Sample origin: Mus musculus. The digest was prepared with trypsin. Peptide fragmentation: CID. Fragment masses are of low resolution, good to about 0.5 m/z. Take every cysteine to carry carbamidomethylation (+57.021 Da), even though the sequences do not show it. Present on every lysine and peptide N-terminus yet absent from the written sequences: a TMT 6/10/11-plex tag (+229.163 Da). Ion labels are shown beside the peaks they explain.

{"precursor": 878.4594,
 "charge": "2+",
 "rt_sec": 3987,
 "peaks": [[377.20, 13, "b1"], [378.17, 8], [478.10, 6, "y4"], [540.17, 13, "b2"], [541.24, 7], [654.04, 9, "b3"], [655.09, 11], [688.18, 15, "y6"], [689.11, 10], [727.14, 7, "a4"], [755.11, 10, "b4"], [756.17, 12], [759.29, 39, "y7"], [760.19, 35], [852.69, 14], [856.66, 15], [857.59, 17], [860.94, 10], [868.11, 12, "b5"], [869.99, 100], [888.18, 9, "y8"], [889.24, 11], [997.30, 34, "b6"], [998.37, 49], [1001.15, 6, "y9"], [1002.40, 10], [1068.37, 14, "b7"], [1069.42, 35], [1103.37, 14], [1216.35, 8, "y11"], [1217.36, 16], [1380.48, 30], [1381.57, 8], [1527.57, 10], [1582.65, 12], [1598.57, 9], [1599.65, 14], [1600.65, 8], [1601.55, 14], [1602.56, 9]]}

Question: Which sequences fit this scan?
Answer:
1) FYNTIEAPLSSER [firm]

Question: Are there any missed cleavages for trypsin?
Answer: No missed cleavages.

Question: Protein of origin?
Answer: Family with sequence similarity 124, member A (Fam124a, D3Z5V4), residues 427 to 439.

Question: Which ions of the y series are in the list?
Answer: y4, y6, y7, y8, y9 and y11.